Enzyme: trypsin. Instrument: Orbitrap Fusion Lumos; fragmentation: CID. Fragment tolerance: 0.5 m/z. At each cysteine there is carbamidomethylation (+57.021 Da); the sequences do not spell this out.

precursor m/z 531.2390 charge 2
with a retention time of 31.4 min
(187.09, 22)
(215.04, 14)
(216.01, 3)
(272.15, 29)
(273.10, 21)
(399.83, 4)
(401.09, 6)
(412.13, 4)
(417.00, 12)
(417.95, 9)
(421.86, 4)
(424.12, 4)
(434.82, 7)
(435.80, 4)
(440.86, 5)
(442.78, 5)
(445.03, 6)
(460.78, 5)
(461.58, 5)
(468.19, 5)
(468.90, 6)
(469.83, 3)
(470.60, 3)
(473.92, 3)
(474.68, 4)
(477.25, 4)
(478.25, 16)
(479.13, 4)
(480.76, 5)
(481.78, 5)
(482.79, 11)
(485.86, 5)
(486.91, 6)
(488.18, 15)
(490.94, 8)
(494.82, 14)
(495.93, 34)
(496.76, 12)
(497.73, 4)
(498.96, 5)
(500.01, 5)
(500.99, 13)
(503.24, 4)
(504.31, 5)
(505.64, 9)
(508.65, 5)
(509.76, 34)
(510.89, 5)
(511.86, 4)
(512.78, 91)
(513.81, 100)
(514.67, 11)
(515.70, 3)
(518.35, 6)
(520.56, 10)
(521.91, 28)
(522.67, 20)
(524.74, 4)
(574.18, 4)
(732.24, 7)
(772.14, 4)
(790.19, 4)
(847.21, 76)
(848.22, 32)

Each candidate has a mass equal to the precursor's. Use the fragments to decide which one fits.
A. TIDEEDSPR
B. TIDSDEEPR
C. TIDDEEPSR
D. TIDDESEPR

Final answer: D, TIDDESEPR. How many b and y ions match? 8 for A, 9 for B, 8 for C and 11 for D.

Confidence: 0.99
Fragment matches: a_2 = 187.09; b_2 = 215.04; y_2 = 272.15; y_3 = 401.09; y_7++ = 424.12; b_4 = 445.03; y_4 = 488.18; b_5 = 574.18; y_6 = 732.24; b_7-H2O = 772.14; b_7 = 790.19; y_7 = 847.21; y_7 iso1 = 848.22